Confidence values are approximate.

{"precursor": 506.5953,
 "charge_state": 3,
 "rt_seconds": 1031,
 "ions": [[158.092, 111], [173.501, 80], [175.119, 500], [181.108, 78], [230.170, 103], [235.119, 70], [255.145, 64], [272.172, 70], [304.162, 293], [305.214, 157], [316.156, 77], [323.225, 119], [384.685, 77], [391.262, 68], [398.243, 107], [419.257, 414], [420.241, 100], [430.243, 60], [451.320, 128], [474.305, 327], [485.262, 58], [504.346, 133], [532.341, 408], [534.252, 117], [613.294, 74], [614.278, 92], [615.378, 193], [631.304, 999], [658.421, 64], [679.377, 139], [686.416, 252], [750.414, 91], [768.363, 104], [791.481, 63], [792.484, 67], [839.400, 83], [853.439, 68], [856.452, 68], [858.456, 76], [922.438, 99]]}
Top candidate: [TMTpro]-NIM[Oxidation]AHPTEER [99%]
Mods: a TMTpro tag on the N-terminus and oxidation on M3
Theoretical neutral mass: 1516.7629 Da
Cleavages seen: 8 of 9
Protein match: A-kinase anchor protein SPHKAP (Sphkap, P0C6C0)
Location: 683-692
Ion assignments: 158.092 -> y1-NH3 | 175.119 -> y1 | 235.119 -> internal HP | 304.162 -> y2 | 305.214 -> tag ion | 316.156 -> y5(2+) | 384.685 -> y6(2+) | 391.262 -> a1 | 419.257 -> b1 | 485.262 -> precursor-CH4SO(3+) | 504.346 -> a2 | 532.341 -> b2 | 534.252 -> y4 | 613.294 -> y5-H2O | 614.278 -> y5-NH3 | 615.378 -> b3-CH4SO | 631.304 -> y5 | 679.377 -> b3 | 686.416 -> b4-CH4SO | 750.414 -> b4 | 768.363 -> y6 | 839.400 -> y7 | 922.438 -> y8-CH4SO

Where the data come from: Sample: Rattus norvegicus. Recorded for this sample: material: whole brain. The proteins were cleaved with trypsin. MS instrument: Orbitrap Fusion | fragmentation: HCD.